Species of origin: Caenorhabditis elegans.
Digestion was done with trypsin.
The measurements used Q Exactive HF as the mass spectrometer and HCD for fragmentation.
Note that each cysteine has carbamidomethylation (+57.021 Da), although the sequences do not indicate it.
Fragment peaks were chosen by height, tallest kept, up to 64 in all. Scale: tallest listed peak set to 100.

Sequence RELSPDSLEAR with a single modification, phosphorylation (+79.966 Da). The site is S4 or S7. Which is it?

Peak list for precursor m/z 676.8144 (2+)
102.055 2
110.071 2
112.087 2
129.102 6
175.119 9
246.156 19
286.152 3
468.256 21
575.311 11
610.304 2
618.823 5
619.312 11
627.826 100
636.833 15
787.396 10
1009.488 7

The signal assigned to y5 at 575.311 and y7 at 787.396 is compatible with S4 and not with S7. With the modification at S4, the peptide reads RELS(+79.97)PDSLEAR.

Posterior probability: 99%
Ions assigned: precursor-H3PO4^2 at 627.83, b4-H3PO4 at 468.26, y2 at 246.16, y5 at 575.31, y7 at 787.40, y1 at 175.12, b9-H3PO4 at 1009.49, b2 at 286.15, Imm-E at 102.06, Imm-R-NH3 at 112.09